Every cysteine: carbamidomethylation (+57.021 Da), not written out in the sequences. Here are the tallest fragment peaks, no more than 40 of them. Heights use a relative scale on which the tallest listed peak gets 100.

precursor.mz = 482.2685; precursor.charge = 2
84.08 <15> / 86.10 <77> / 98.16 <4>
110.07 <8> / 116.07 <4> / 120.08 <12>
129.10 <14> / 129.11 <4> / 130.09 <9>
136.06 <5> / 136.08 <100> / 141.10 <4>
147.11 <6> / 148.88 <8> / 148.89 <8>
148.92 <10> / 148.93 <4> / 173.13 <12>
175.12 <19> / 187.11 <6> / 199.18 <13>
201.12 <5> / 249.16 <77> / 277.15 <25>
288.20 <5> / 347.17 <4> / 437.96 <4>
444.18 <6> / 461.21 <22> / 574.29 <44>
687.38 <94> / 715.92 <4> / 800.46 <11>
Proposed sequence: YLLLNGDR (near certain, 99%)
Molecular formula: C43H70N12O13; Monoisotopic mass: 962.5185 Da; Precursor mass error: +4.1 ppm; Bonds covered: 6 of 7; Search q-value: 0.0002; Source protein: Coatomer protein complex, subunit alpha, putative (TGME49_240650, A0A125YGM1); Species: Toxoplasma gondii
Interpreted peaks:
86.10,L/I immonium
129.11,R immonium
136.08,Y immonium
175.12,y1
249.16,a2
277.15,b2
347.17,y3
444.18,y4-NH3
461.21,y4
574.29,y5
687.38,y6
800.46,y7

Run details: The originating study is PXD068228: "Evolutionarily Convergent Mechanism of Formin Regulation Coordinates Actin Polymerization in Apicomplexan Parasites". Species sampled: Toxoplasma gondii ME49. Experimental condition: strain: ME49; extract: in-gel tryptic digest. Proteins were digested with trypsin. The measurements were made on Orbitrap Eclipse.